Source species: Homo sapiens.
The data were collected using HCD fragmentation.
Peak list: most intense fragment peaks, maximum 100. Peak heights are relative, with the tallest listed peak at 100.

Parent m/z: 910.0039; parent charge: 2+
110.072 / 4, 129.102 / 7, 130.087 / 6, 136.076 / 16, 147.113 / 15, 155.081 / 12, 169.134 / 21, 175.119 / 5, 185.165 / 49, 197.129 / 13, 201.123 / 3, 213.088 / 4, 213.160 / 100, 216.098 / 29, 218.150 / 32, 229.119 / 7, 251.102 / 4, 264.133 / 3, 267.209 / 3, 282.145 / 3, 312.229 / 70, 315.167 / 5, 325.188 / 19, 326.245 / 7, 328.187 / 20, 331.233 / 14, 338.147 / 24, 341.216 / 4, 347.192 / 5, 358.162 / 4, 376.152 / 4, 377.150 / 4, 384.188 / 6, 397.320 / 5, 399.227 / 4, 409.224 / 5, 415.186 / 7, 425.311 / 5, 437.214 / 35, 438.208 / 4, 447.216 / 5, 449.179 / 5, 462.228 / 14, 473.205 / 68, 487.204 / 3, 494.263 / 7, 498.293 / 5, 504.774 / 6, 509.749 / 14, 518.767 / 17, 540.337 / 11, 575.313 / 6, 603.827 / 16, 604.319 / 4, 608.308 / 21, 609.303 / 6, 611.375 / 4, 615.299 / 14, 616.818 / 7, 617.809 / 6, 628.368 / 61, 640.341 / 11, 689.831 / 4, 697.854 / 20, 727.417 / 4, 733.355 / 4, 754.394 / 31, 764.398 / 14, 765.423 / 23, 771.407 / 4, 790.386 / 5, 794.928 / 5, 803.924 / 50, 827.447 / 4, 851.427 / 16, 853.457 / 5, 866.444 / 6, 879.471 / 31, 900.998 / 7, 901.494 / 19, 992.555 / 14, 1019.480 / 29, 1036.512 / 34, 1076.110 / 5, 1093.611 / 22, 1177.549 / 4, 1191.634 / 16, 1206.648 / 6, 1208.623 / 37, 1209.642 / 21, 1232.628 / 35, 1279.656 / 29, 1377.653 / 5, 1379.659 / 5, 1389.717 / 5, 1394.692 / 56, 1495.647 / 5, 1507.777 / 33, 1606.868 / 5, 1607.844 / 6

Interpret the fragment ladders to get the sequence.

The neutral mass calculated from the precursor m/z 910.0039 and charge 2+ is 1817.993 Da.

The y-ion series, read from the C-terminus, with a start of 19.018 (water plus a proton):
y1 147.113: +128.095 = K
y2 218.150: +71.037 = A
y3 331.233: +113.083 = L/I
y 628.368: +297.135 = residues left unassigned
y 765.423: +137.055 = H
y 879.471: +114.048 = N
y 992.555: +113.084 = L/I
y 1093.611: +101.056 = T
y 1208.623: +115.012 = D
y 1279.656: +71.033 = A
y 1394.692: +115.036 = D
y 1507.777: +113.085 = L/I
Spacing between the final y ion and MH+: 311.22 = residues left unassigned

b ladder (N-terminus first), start = proton (1.007):
b2 213.160: +212.153 = maybe L/I + V; order not shown
b3 312.229: +99.069 = V
b4 425.311: +113.082 = L/I
b5 540.337: +115.026 = D
b6 611.375: +71.038 = A
b8 827.447: +216.072 = maybe D + T, or E + S; order not shown
b 1191.634: +364.187 = residues left unassigned

From these steps alone: [212.153 Da]VLDADTLNH[297.135 Da]LAK. L = Leu or Ile.

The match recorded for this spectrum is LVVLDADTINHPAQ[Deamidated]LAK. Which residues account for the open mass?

The gap of 212.153 is LV, calculated 212.152.
The gap of 297.135 is PAQ[Deamidated], calculated 297.132.
Calculated mass 1817.989 Da; observed 1817.993 Da.

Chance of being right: 99%
Fragment assignments: y1 at 147.11; y2 at 218.15; y3 at 331.23; y6 at 628.37; y7 at 765.42; y8 at 879.47; y9 at 992.56; y10 at 1093.61; y11 at 1208.62; y12 at 1279.66; y12^2 at 640.34; y13 at 1394.69; y13^2 at 697.85; y14 at 1507.78; y14^2 at 754.39; y15 at 1606.87; y15^2 at 803.92; y16^2 at 853.46; b2 at 213.16; b3 at 312.23; b4 at 425.31; b5 at 540.34; b6 at 611.38; b8 at 827.45; b11 at 1191.63; y1-H2O at 129.10; y1-NH3 at 130.09; y2-NH3 at 201.12; y13-NH3 at 1377.65; y15-H2O^2 at 794.93; a2 at 185.17; a4 at 397.32; prec-H2O^2 at 901.00; prec-NH3^2 at 901.49; int LD at 229.12; int VLD at 328.19; int VLDA at 399.23; int LDAD at 415.19; H immonium at 110.07